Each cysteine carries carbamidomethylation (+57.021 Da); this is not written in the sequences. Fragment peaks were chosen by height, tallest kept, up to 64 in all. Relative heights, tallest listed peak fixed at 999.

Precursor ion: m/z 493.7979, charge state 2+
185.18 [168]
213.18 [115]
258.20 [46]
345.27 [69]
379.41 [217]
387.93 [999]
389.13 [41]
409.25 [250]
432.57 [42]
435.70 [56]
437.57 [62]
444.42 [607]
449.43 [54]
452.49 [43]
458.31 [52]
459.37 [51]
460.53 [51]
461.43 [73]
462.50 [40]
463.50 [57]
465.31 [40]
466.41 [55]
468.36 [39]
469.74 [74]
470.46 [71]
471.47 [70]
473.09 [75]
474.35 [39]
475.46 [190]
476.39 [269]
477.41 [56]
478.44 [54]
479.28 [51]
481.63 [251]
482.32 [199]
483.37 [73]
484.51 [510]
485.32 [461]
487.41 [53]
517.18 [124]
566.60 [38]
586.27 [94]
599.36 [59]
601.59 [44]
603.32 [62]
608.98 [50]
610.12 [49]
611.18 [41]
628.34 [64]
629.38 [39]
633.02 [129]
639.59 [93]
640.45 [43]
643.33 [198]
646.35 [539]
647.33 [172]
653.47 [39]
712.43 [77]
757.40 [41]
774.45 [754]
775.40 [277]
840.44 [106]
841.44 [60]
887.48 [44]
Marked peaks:
* 387.93 = y6^2
* 774.45 = y6
* 444.42 = y7^2
* 646.35 = y5
* 484.51 = parent-H2O^2
* 775.40 = y6 13C
* 647.33 = y5 13C
* 185.18 = a2
* 517.18 = y4
* 213.18 = b2
* 840.44 = b7
* 712.43 = b6
* 628.34 = y5-H2O
* 841.44 = b7 13C
* 599.36 = b5
* 258.20 = y2-NH3
* 887.48 = y7
* 757.40 = y6-NH3
Matches:
* VLKEEIQK	near certain
Modified residues: none
Mass error: +0.5 ppm

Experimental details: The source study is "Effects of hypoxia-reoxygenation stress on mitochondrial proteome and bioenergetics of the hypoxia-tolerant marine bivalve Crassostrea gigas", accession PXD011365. In terms of species, the sample is from Magallana gigas. Conditions of this sample: material: gill mitochondria; extract: phosphoprotein-enriched mitochondrial proteins. Protein cleavage by trypsin. Fragments were measured at unit resolution, so match them within 0.5 m/z.